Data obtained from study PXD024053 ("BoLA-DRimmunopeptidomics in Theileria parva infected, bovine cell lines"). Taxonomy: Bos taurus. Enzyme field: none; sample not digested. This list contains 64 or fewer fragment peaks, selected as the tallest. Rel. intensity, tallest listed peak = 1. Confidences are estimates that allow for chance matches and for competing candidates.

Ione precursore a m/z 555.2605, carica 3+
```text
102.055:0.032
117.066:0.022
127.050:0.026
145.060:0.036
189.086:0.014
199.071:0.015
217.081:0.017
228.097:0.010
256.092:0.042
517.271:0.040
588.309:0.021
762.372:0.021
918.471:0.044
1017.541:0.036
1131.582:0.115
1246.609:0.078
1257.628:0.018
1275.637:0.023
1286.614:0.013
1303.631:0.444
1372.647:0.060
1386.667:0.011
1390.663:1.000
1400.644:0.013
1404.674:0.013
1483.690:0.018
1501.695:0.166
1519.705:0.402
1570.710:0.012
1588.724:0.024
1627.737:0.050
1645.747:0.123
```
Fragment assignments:
y(5)	517.271
y(6)	588.309
y(8)	762.372
y(9)	918.471
y(10)	1017.541
y(11)	1131.582
y(12)	1246.609
y(13)	1303.631
y(14)	1390.663
y(15)	1519.705
b(2)	145.060
y(13)-NH3	1286.614
y(14)-H2O	1372.647
y(15)-H2O	1501.695
y(16)-H2O	1588.724
b(2)-H2O	127.050
b(3)-H2O	256.092
a(2)	117.066
int(SE-CO)	189.086
int(SE-H2O)	199.071
int(SE)	217.081
imm(E)	102.055
Putative IDs:
1. GSESGDNVRSSAGAVRD (confidence 0.99)
Modified residues: none | Molecular formula: C63H106N24O29 | Error: +2.4 ppm | Explained intensity: 90% | Bond coverage: 10 of 16 | Protein: ATPase inhibitor, mitochondrial (ATP5IF1, P01096) | Protein's organism: Bos taurus